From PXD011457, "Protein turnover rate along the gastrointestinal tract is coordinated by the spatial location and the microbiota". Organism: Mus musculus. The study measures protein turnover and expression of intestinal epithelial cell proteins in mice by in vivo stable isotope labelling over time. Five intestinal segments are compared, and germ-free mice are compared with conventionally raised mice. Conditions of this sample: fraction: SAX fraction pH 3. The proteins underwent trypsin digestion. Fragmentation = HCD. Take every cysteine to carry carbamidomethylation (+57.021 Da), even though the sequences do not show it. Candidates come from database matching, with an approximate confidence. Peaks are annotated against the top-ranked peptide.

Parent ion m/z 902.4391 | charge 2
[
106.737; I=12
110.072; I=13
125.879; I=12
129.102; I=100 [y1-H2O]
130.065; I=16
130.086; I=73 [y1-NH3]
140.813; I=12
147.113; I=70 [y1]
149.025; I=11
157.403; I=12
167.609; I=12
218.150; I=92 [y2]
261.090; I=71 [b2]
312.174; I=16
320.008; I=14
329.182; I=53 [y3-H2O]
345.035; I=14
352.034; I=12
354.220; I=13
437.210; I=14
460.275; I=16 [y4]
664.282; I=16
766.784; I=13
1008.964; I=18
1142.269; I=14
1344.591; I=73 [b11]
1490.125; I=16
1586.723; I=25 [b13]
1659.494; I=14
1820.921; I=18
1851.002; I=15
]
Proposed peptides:
- MELNNPRSTWDLEAK - highly likely
Calculated mass: 1802.8621 Da | Explained intensity: 65% | Bonds covered: 4 of 14 | Neutral mass: 1802.864 Da